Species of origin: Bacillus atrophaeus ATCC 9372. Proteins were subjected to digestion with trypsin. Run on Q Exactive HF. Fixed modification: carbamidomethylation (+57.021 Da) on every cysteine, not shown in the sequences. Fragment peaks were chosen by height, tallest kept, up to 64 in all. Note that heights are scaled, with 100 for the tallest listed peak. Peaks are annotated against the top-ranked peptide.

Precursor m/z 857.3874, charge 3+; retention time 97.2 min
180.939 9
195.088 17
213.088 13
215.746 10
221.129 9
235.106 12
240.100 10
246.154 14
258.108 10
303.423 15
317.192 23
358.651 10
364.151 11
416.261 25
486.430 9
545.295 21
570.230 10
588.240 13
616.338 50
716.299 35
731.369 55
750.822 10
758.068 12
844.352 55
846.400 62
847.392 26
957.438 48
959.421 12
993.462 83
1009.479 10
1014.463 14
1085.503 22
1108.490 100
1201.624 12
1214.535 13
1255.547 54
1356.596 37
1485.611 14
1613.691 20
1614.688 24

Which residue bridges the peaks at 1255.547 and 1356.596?
The peaks are 101.049 apart, matching threonine (T) with residue mass 101.048.

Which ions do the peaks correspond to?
[(246.154, "y2"), (317.192, "y3"), (416.261, "y4"), (545.295, "y5"), (616.338, "y6"), (731.369, "y7"), (846.400, "y8"), (993.462, "y9"), (1108.490, "y10"), (1255.547, "y11"), (1356.596, "y12"), (1613.691, "y15"), (195.088, "b2"), (588.240, "b5"), (716.299, "b6"), (358.651, "b6++"), (844.352, "b7"), (957.438, "b8"), (1014.463, "b9"), (1085.503, "b10"), (1214.535, "b11"), (570.230, "b5-H2O"), (258.108, "int. GAE"), (364.151, "int. TFD"), (1614.688, "y15 isotope")]

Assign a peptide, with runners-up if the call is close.
GHETYQQIGAETFDFDDAEVAAR
Probability: 0.99

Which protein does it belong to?
UDP-N-acetylmuramoyl-L-alanyl-D-glutamate--2,6-diaminopimelate ligase (murE, A0ABN3Z842), residues 460 to 482.

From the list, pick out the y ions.
y2, y3, y4, y5, y6, y7, y8, y9, y10, y11, y12 and y15.

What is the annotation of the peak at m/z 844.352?
The peak at m/z 844.352 belongs to b7, i.e. the first 7 residues (GHETYQQ), charge 1+.